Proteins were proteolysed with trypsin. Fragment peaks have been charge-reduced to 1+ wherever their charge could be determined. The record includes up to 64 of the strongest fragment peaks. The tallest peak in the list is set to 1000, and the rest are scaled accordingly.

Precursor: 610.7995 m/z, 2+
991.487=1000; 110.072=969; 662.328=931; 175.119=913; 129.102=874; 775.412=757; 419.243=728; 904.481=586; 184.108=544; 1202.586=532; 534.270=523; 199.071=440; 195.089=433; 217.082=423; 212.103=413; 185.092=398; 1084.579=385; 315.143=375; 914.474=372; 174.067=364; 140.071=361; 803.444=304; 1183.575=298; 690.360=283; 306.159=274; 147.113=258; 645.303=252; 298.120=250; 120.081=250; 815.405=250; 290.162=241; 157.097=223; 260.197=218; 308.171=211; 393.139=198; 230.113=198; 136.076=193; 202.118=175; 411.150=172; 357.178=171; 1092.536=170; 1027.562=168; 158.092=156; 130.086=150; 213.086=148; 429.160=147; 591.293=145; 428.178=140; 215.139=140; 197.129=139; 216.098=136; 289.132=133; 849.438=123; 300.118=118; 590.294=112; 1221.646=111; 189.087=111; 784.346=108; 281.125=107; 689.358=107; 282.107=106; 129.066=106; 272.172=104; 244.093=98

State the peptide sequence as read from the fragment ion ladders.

The precursor's neutral mass is 1219.584 Da, given m/z 610.7995 and charge 2+.

Starting from water plus a proton (19.018), the y series reads from the C-terminus:
y1 175.119: +156.101 = R
y2 306.159: +131.040 = M
y3 419.243: +113.084 = L/I
y4 534.270: +115.027 = D
y5 662.328: +128.058 = Q
y6 775.412: +113.084 = L/I
y8 991.487: +216.075 = a gap that fits D + T, or E + S (order open)
y9 1092.536: +101.049 = T
Going from the last y ion to the whole peptide (MH+): 128.06 = Q

These singly charged ions give only part of the sequence: QT{216.075}LQDLMR. L stands for leucine or isoleucine, which have the same mass.

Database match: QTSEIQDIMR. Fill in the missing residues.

216.075: SE, 216.075 by calculation
Peptide mass: 1219.587 Da (calculated).

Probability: 99%
Matched peaks:
158.092,y1-NH3+
175.119,y1+
202.118,a2+
212.103,b2-H2O+
213.086,b2-NH3+
230.113,b2+
289.132,y2-NH3+
300.118,b3-NH3+
306.159,y2+
357.178,int(IQD)
419.243,y3+
428.178,b4-H2O+
429.160,b4-NH3+
534.270,y4+
645.303,y5-NH3+
662.328,y5+
775.412,y6+
784.346,b7-H2O+
991.487,y8+
1092.536,y9+